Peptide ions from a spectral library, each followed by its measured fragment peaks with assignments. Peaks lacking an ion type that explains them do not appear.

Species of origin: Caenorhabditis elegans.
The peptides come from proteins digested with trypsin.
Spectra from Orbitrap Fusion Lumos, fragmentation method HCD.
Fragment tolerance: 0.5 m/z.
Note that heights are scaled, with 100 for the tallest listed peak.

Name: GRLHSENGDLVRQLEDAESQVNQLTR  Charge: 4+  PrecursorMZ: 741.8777
276.2 13 y2
340.9 7 b6^2+
389.3 10 y3
398.0 9 b7^2+
483.8 16 b9^2+
517.4 14 y4
607.6 61 b16^3+
631.4 92 y5
632.4 17 y5 isotope
668.2 8 b12^2+ or b18-H2O^3+
674.4 28 b18^3+
680.6 7 b6
703.0 32 b19^3+
713.3 7 y6-NH3
730.4 50 y6
731.5 23 y6 isotope
745.8 13 b20^3+
778.9 7 b21^3+
788.6 17 b14^2+
853.4 42 b15^2+
858.4 18 y7
910.8 72 b16^2+
928.4 10 y8-NH3
946.2 100 b17^2+
1010.4 35 b18^2+
1054.3 21 b19^2+
1118.4 52 b20^2+
Est. probability: 99%